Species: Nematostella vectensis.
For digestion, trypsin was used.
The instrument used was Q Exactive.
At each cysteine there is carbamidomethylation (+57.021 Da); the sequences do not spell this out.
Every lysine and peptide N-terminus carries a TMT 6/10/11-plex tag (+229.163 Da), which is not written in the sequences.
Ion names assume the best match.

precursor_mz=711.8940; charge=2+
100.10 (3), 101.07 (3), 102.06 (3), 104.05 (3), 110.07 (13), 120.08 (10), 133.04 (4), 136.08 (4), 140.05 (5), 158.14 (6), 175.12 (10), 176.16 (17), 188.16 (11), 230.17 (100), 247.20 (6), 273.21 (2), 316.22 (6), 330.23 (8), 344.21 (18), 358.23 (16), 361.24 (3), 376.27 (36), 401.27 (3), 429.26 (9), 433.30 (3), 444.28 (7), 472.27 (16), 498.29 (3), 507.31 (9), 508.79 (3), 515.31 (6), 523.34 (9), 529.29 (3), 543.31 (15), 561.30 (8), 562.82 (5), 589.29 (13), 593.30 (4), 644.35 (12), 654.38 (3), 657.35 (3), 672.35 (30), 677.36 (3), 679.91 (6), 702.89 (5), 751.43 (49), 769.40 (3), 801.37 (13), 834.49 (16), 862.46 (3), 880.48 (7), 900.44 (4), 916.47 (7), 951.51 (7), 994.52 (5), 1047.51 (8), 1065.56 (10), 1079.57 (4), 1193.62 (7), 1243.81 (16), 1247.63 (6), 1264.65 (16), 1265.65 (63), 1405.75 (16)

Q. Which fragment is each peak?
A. 376.27 (y1 +K), 507.31 (y2 +M), 654.38 (y3 +F), 751.43 (y4 +P), 880.48 (y5 +E), 951.51 (y6 +A), 1079.57 (y7 +Q), 344.21 (b1 +N), 472.27 (b2 +Q), 543.31 (b3 +A), 672.35 (b4 +E), 769.40 (b5 +P), 916.47 (b6 +F), 1047.51 (b7 +M), 862.46 (y5-H2O), 316.22 (a1), 444.28 (a2), 515.31 (a3), 644.35 (a4), 101.07 (Imm-Q), 102.06 (Imm-E), 104.05 (Imm-M), 120.08 (Imm-F), 230.17 (cleaved tag)

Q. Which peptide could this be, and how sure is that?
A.
1) NQAEPFMK, 99%

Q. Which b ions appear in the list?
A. b1, b2, b3, b4, b5, b6 and b7.

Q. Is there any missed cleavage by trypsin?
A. None were missed.